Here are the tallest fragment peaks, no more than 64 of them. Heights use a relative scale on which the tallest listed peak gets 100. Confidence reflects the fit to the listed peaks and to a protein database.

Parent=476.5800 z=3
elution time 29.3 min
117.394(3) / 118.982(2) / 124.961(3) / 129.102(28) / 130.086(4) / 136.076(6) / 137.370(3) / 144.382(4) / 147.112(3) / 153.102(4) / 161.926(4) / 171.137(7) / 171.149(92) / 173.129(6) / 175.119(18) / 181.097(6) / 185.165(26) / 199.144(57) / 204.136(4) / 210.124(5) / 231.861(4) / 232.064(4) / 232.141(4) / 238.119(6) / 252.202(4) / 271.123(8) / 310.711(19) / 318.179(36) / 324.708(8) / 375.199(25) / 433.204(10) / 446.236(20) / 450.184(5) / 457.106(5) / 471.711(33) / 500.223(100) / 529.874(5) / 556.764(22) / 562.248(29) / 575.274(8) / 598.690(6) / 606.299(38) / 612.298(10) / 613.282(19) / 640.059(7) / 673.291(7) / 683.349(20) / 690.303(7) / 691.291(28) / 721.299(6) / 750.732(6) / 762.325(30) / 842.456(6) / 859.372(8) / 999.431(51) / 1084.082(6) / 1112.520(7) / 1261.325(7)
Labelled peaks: 500.223 (y11-H2O++), 171.149 (a2+), 199.144 (b2+), 999.431 (y11-H2O+), 606.299 (y13-H2O++), 318.179 (y4+), 471.711 (y10-H2O++), 762.325 (y8+), 562.248 (y6+), 691.291 (y7+), 129.102 (y1-H2O+), 556.764 (y12-H2O++), 433.204 (y5+), 859.372 (y9+), 1112.520 (y12-H2O+), 673.291 (y7-H2O+), 130.086 (y1-NH3+), 204.136 (y2+), 147.112 (y1+)
Call: VVVLGTPAEEDGGGK - 90%
PTMs: none; Molecular formula: C61H102N16O23; Cleavages seen: 9 of 14

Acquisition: Sampled organism(s): Homo sapiens. Digest: trypsin. The data were collected using HCD fragmentation.